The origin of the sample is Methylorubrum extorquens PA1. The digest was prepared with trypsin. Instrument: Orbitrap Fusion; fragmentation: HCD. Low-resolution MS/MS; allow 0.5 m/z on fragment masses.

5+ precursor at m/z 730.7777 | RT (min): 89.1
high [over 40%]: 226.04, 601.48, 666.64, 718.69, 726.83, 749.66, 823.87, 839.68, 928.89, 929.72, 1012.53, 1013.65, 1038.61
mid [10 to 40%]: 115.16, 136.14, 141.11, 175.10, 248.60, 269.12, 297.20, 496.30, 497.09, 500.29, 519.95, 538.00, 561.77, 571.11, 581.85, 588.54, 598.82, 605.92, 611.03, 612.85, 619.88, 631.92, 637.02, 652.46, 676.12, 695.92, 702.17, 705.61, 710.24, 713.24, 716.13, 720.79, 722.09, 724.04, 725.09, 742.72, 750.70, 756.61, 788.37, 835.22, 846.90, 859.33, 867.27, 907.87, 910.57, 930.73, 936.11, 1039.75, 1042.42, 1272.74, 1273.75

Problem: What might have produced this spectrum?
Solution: AGPAPEGGRPVAVFLHAWGAPNPQAYGAWIDHLAR
Conf.: secure, 99%

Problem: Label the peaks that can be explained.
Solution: 226.04 b3; 749.66 y13 2+; 718.69 b22 3+; 1038.61 y9; 601.48 y10 2+; 496.30 y4; 936.11 b19 2+; 907.87 b18 2+; 136.14 Y immonium; 297.20 b4; 1272.74 y11; 519.95 y9 2+; 248.60 y4 2+; 1039.75 y9 M+1; 1273.75 y11 M+1; 175.10 y1; 910.57 y7